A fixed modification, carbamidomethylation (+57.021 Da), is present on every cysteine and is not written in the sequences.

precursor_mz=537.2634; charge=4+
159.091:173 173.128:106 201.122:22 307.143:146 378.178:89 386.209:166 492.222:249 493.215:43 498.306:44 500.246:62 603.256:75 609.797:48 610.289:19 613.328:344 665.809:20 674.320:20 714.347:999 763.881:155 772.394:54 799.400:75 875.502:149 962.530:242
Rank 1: LRLDDWELRDDVQNACK, probability 99%
Mods: only the fixed ones; Molecular formula: C90H144N28O31S; Error: -1.3 ppm; Matched intensity: 76%; Bond coverage: 9 of 16; Observed mass: 2145.024 Da; Order taken from the database: L1-D4, L8-D11, C16-K17
Labelled peaks: Imm-W (159.091) | y_2 (307.143) | y_3 (378.178) | y_4 (492.222) | b_4 (498.306) | int(RLDD) (500.246) | y_5-NH3 (603.256) | y_10++ (609.797) | b_5 (613.328) | y_11-NH3++ (665.809) | y_11++ (674.320) | b_11++ (714.347) | b_12++ (763.881) | b_6 (799.400)

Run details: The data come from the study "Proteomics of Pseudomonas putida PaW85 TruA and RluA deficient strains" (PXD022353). The sample is from Pseudomonas putida KT2440. Sample conditions: strain: PaW85 (KT2440 isogenic); material: whole cells; genotype: wild type; medium: M9 glucose + casamino acids; time: mid-log phase. Proteins were subjected to digestion with trypsin. Run on LTQ Orbitrap XL.